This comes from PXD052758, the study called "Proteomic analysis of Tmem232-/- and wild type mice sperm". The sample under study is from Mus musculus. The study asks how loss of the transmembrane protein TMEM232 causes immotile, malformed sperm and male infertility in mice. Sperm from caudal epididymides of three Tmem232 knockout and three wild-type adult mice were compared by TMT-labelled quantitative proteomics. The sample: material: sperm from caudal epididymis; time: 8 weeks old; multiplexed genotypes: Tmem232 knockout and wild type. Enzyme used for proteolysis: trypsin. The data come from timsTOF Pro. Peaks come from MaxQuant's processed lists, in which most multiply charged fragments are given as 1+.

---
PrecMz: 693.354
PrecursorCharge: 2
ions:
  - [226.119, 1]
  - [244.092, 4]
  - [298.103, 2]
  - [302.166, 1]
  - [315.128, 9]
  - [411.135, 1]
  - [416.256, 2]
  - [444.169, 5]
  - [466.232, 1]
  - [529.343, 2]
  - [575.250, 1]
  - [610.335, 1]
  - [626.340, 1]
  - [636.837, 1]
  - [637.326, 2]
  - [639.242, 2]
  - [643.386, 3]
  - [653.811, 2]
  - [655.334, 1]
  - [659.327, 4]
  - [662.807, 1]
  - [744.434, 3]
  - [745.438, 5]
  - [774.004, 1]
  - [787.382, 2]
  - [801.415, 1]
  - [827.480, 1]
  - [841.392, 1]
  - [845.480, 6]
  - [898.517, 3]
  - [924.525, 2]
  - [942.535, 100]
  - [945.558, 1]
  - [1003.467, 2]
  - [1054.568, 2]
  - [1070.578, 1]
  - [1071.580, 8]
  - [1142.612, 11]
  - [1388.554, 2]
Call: NEAEPTTNIQIR
Confidence in the match: confident
Close rivals: n/a
Mods: none
Calculated mass: 1384.6947 Da
Share of listed intensity explained: 79%
Observed mass: 1384.693 Da
Peptide ends: one end was not made by the enzyme
Stretches of unproven order: N1-E2, Q10-R12
Peaks accounted for: 416.256 (y3+), 529.343 (y4+), 643.386 (y5+), 744.434 (y6+), 845.480 (y7+), 942.535 (y8+), 1071.580 (y9+), 1142.612 (y10+), 244.092 (b2+), 315.128 (b3+), 444.169 (b4+), 924.525 (y8-H2O+), 298.103 (b3-NH3+), 655.334 (int. PTTNIQ)